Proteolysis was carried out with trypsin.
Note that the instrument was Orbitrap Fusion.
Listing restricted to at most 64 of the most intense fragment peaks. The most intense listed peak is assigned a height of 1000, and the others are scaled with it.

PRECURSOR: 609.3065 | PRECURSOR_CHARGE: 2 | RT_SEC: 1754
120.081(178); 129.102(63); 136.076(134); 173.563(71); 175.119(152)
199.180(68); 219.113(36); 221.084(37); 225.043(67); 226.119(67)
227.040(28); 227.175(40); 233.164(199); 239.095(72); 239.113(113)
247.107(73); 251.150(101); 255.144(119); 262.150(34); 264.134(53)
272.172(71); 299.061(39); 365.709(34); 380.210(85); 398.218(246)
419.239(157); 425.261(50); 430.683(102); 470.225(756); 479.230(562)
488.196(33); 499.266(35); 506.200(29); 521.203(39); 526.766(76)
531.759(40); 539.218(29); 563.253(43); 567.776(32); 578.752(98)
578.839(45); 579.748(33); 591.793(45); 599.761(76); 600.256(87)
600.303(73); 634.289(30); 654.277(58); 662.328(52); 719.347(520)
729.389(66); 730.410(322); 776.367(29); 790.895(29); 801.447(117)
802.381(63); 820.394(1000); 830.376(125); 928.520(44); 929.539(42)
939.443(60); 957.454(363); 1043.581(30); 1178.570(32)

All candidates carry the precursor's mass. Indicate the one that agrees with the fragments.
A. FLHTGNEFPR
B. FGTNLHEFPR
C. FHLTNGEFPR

A (FLHTGNEFPR).

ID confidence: 99%
Peak labels: immonium F = 120.081, y1 = 175.119, a2 = 233.164, internal-HT = 239.113, internal-LH = 251.150, y2-NH3 = 255.144, y2 = 272.172, b3-H2O = 380.210, b3 = 398.218, y3 = 419.239, y8-H2O(2+) = 470.225, y8(2+) = 479.230, b4 = 499.266, y9-H2O(2+) = 526.766, precursor-H2O(2+) = 600.303, y5 = 662.328, y6 = 719.347, y7-H2O = 802.381, y7 = 820.394, y8-H2O = 939.443, y8 = 957.454